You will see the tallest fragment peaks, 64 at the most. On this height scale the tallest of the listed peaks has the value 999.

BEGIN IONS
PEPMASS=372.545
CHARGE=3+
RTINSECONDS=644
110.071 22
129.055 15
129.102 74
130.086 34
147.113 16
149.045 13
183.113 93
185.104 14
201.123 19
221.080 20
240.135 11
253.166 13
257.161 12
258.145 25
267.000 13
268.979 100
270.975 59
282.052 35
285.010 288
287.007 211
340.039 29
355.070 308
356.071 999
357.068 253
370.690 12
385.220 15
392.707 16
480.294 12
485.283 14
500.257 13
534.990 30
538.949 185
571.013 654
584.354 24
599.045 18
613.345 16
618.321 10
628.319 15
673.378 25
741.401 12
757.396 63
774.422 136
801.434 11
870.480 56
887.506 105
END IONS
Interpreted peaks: 147.113: y1 +K, 618.321: y5, 774.422: y6 +R, 887.506: y7 +I, 129.102: y1-18, 130.086: y1-17, 257.161: y2-18, 258.145: y2-17, 385.220: y3-18, 757.396: y6-17, 870.480: y7-17, 485.283: y8-17^2, 480.294: b4-18, 201.123: a2
Match: EVIRSQQQK - very likely
Theoretical neutral mass: 1114.6095 Da; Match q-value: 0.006; Protein's organism: Homo sapiens; Measured neutral mass: 1114.613 Da; Residues whose order the peaks leave open: E1-V2, S5-Q8

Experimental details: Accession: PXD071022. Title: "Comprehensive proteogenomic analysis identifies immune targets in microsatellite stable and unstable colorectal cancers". Taxonomy: Homo sapiens. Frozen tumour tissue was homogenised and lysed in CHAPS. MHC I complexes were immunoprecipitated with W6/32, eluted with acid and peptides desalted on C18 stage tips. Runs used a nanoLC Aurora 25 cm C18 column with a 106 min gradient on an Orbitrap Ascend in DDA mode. Sample conditions: material: primary tumor tissue (colon); clinical group: colorectal adenocarcinoma; extract: HLA class I peptides (W6/32 immunoprecipitation). Prep note: protease digestion skipped. The measurements were made on Orbitrap Ascend.